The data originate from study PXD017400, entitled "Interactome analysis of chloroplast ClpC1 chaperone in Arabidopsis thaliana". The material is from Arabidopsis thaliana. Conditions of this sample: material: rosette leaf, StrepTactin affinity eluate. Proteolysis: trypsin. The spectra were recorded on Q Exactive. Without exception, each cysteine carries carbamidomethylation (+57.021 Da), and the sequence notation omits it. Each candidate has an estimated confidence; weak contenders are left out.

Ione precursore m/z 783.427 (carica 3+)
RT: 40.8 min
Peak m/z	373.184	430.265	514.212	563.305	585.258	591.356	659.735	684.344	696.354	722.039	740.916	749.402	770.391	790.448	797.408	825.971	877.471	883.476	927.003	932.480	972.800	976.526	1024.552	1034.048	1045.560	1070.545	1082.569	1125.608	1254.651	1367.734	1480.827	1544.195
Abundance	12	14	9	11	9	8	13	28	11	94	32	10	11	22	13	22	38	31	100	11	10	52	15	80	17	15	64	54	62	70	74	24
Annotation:
430.265	y4
514.212	int(PDVSD)
563.305	y10++
740.916	y13++
790.448	y14++
825.971	y15++
883.476	y16++
927.003	y17++
976.526	y18++
1024.552	y9
1034.048	y19++
1082.569	y20++
1125.608	y10
1254.651	y11
1367.734	y12
1480.827	y13
Plausible peptides:
1. LAPDVSDAVLLETFAGRYPSVK (0.99)
Cleavages seen: 13 of 21
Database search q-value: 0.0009
Measured neutral mass: 2347.259 Da
Peptide ends: one end was not made by the enzyme